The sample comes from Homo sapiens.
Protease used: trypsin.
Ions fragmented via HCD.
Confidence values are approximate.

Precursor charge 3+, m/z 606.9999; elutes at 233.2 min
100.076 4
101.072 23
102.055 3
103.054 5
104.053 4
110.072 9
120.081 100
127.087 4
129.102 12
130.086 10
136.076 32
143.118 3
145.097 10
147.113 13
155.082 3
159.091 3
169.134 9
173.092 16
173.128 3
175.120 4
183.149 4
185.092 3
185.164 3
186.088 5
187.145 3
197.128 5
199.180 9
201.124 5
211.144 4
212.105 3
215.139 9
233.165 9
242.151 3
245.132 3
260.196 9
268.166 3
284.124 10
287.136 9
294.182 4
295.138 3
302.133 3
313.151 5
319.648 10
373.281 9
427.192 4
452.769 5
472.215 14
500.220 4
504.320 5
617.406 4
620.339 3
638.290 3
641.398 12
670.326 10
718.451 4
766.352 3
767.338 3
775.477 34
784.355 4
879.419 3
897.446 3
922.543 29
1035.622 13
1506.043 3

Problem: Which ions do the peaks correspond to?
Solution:
- 120.081: imm(F)
- 775.477: y7
- 922.543: y8
- 101.072: imm(Q)
- 173.092: b2
- 472.215: b5
- 1035.622: y9
- 147.113: y1
- 129.102: y1-18
- 130.086: y1-17
- 145.097: a2
- 287.136: b3
- 215.139: internal-TL
- 260.196: y2
- 373.281: y3
- 504.320: y4
- 313.151: internal-PSQ
- 452.769: y8-18(2+)
- 186.088: internal-NA
- 197.128: internal-TL-18
- 784.355: b8
- 104.053: imm(M)
- 617.406: y5
- 718.451: y6
- 427.192: internal-NPSQ
- 187.145: y3(2+)
- 155.082: b2-18
- 242.151: internal-QL
- 879.419: b9-18
- 766.352: b8-18
- 638.290: b7-18
- 767.338: b8-17
- 897.446: b9
- 295.138: internal-PSQ-18
- 245.132: internal-LM
- 185.092: internal-PS
- 212.105: internal-NP

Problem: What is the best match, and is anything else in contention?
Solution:
1) ATNANPSQLFGTLMILK	confident

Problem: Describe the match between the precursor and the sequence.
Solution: The m/z calculates to 606.9976, so the error is +3.8 ppm.